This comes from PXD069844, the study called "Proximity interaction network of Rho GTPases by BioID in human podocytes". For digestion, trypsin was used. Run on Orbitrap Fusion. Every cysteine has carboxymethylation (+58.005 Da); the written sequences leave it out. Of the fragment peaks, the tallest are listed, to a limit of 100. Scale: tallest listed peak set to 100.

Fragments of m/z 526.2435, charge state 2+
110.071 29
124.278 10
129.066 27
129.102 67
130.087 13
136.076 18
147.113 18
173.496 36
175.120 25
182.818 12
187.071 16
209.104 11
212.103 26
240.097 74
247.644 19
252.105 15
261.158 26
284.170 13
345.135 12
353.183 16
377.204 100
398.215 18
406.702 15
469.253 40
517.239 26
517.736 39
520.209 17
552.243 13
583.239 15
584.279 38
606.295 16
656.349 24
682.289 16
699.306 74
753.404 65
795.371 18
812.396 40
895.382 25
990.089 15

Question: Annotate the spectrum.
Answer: {"y1": 147.113, "y2": 261.158, "y3": 398.215, "y4": 469.253, "y5": 584.279, "y6": 699.306, "y7": 812.396, "y7^2": 406.702, "b2": 240.097, "b3": 353.183, "b5": 583.239, "y1-H2O": 129.102, "y1-NH3": 130.087, "y6-NH3": 682.289, "y7-NH3": 795.371, "a2": 212.103, "p-H2O^2": 517.239, "p-NH3^2": 517.736, "internal DA": 187.071, "internal AH": 209.104, "imm. H": 110.071}

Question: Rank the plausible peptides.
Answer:
1) [Gln->pyro-Glu]-QQLDDAHNK: 0.99

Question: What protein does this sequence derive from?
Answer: Ankyrin repeat domain-containing protein 26 (ANKRD26, Q9UPS8), residues 1148 to 1156.

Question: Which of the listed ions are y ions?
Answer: y1, y2, y3, y4, y5, y6 and y7.

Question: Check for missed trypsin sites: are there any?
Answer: Missed sites: 0.